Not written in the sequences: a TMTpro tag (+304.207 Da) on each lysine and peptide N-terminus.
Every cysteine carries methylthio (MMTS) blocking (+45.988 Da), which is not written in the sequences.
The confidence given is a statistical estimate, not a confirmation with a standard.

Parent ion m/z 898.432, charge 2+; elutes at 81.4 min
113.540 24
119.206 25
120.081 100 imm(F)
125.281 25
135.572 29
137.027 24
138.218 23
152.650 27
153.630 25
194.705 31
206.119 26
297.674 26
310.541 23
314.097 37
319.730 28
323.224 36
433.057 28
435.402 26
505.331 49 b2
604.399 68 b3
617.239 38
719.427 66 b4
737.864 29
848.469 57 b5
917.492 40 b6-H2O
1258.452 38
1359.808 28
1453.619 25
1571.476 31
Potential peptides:
  TVVDESENFFSAF: 65%
Observed mass: 1794.849 Da

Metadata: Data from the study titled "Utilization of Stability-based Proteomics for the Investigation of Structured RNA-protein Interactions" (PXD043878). The sample is from Homo sapiens. Proteolysis: trypsin. MS/MS on Orbitrap Exploris 480, fragmentation by HCD.